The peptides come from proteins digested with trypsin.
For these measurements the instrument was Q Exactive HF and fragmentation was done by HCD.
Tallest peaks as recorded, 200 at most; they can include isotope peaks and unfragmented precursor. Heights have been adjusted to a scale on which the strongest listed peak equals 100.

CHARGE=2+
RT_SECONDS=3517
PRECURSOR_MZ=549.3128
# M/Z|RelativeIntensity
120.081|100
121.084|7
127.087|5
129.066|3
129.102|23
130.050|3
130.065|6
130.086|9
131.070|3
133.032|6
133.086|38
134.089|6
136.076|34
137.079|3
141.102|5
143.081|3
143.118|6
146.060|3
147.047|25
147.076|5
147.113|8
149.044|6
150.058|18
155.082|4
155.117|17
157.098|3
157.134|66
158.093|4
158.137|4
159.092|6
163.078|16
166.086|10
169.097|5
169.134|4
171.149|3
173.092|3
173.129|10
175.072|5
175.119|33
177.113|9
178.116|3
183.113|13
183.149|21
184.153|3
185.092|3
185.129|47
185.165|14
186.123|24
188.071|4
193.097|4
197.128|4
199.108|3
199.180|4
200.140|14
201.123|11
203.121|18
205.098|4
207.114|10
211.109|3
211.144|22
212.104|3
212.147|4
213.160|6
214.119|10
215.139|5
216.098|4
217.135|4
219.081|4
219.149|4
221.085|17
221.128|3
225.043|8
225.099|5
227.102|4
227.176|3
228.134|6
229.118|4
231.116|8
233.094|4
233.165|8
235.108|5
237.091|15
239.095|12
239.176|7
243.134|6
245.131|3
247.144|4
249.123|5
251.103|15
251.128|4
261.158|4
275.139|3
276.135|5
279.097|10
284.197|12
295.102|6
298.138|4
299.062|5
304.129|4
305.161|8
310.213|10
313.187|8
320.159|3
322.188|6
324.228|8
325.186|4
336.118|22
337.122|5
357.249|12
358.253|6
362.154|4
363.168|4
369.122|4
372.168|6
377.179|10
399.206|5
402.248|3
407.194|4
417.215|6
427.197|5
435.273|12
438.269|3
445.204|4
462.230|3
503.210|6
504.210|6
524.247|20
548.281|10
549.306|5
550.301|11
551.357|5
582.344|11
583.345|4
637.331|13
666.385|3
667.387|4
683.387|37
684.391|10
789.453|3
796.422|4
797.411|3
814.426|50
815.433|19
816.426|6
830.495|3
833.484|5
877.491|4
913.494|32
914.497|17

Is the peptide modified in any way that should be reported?
Negative.

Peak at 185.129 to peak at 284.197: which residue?
The step is 99.068; valine (V) has residue mass 99.068 and matches it.

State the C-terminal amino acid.
It is arginine (R).

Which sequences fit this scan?
* ALVMTFLFR, 99%

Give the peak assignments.
120.081 → Imm-F
121.084 → Imm-F isotope
157.134 → a2+
158.093 → y1-NH3+
158.137 → a2+ isotope
175.119 → y1+
185.129 → b2+
284.197 → b3+
305.161 → y2-NH3+
322.188 → y2+
399.206 → y6-NH3++
435.273 → y3+
582.344 → y4+
583.345 → y4+ isotope
683.387 → y5+
684.391 → y5+ isotope
796.422 → y6-H2O+
814.426 → y6+
815.433 → y6+ isotope
913.494 → y7+
914.497 → y7+ isotope

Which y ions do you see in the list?
y1, y2, y3, y4, y5, y6 and y7.